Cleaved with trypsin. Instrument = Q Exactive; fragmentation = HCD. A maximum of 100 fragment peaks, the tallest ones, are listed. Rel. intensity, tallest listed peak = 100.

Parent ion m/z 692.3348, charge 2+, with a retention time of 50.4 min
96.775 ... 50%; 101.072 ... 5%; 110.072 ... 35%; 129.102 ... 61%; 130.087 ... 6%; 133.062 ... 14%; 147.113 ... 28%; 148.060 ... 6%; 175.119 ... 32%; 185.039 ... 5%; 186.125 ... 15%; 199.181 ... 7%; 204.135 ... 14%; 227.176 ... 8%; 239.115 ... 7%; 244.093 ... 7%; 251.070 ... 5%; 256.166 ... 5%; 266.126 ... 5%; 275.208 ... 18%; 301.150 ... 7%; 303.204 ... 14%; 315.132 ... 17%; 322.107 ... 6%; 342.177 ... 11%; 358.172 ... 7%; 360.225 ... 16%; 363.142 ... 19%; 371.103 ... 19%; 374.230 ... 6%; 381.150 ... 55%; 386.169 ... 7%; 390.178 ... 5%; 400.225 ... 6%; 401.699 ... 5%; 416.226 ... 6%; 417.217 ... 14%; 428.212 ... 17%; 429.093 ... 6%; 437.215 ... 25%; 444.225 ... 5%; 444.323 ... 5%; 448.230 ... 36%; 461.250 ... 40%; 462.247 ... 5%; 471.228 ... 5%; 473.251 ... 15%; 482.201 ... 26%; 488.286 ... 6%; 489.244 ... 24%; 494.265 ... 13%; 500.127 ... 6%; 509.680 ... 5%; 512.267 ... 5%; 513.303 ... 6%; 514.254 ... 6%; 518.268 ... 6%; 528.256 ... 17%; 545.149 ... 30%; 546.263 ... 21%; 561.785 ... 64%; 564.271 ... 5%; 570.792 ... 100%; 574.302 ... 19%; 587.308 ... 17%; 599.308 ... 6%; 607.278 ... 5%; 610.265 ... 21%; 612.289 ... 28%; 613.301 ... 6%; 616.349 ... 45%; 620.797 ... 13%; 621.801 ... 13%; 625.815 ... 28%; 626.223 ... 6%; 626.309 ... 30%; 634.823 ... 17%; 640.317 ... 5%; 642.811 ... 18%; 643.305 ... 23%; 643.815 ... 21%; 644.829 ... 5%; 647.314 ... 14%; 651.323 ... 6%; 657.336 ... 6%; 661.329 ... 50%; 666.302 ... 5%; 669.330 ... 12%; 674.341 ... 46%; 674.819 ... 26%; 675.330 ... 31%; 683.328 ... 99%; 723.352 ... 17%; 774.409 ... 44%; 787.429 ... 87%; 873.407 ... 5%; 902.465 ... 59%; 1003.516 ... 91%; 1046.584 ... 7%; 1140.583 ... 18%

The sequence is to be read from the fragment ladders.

The precursor ion (m/z 692.3348, charge 2+) has a neutral mass of 1382.655 Da.

The y series goes from the C-terminus, and its starting value is water plus a proton (19.018):
y1 175.119: +156.101 = R
y ion 416.226: +241.107 = residues left unassigned
y ion 473.251: +57.025 = G
y ion 574.302: +101.051 = T
y ion 661.329: +87.027 = S
y ion 774.409: +113.080 = L/I
y ion 902.465: +128.056 = Q
y ion 1003.516: +101.051 = T
y ion 1140.583: +137.067 = H
Delta (MH+ - last y): 243.08 = a gap, perhaps D + Q, or E + N

b ladder, starting at 1.007 for a proton, read from the N-terminus:
b2 244.093: +243.086 = a gap, perhaps D + Q, or E + N, or G + W
b3 381.150: +137.057 = H
b4 482.201: +101.051 = T
b5 610.265: +128.064 = Q
b6 723.352: +113.087 = L/I

Result: <gap 243.086>HTQLSTG<gap 241.107>R, incomplete where a mass is shown. Leu and Ile weigh the same, so both are written L.

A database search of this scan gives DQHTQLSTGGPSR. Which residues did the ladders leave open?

Gap 243.086 -> DQ (243.086)
Gap 241.107 -> GPS (241.106)
Its calculated mass is 1382.654 Da, and the precursor gives 1382.655.

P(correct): 99%
Fragment matches: 175.119 y(1), 416.226 y(4), 473.251 y(5), 574.302 y(6), 661.329 y(7), 774.409 y(8), 902.465 y(9), 1003.516 y(10), 1140.583 y(11), 570.792 y(11)++, 634.823 y(12)++, 244.093 b(2), 381.150 b(3), 482.201 b(4), 610.265 b(5), 723.352 b(6), 342.177 y(3)-NH3, 643.305 y(7)-H2O, 561.785 y(11)-H2O++, 625.815 y(12)-H2O++, 626.309 y(12)-NH3++, 363.142 b(3)-H2O, 683.328 parent-H2O++, 239.115 internal HT, 266.126 internal QH, 101.072 imm Q, 110.072 imm H